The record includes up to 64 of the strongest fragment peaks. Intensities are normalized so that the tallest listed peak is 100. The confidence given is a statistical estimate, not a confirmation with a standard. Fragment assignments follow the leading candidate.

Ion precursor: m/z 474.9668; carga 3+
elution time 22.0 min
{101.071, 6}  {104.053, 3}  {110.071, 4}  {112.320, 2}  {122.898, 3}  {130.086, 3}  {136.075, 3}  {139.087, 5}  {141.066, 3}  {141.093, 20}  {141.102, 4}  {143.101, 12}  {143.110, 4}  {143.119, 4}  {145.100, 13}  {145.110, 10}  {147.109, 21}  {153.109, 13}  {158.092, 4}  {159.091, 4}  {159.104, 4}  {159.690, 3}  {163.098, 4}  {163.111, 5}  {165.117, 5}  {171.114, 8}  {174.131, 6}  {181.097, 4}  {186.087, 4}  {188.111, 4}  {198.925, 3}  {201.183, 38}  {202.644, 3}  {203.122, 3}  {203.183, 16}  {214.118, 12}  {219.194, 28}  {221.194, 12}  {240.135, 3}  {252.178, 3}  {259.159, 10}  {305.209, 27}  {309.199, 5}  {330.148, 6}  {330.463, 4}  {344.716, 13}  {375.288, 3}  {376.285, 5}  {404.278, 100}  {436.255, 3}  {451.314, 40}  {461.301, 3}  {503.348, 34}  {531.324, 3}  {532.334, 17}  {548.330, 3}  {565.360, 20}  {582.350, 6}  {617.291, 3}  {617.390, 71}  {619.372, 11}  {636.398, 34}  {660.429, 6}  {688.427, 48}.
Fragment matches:
404.278 b1
617.390 b3
688.427 b4
451.314 y1
503.348 b2
636.398 y3
305.209 cleaved tag
565.360 y2
214.118 internal-VN
619.372 y3-NH3
171.114 internal-AV
660.429 a4
376.285 a1
186.087 internal-NA
143.119 internal-AV-CO
158.092 internal-NA-CO
548.330 y2-NH3
Peptide: (itraq8)-VVNAVANK(itraq8)
Match probability: 99%
Also possible: n/a
Modified residues: an iTRAQ 8-plex tag on the N-terminus and an iTRAQ 8-plex tag on K8
Calculated monoisotopic mass: 1421.8816 Da
Precursor error: -2.1 ppm
Explained intensity: 55%
Bonds covered: 7 of 7
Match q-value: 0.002
From protein: Mitochondrial-processing peptidase subunit beta (PCOR1329_LOCUS14155, A0ABN9T019)
Position in protein: 313-320
Order taken from the database: none

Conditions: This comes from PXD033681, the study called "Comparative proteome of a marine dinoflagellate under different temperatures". Organism: Prorocentrum donghaiense. Experimental condition: material: cells; medium: K medium in filtered seawater (30 psu); itraq mix: 19, 22, 25 and 28 °C, two biological replicates each. Proteins were subjected to digestion with trypsin. Instrument: Q Exactive; fragmentation: HCD.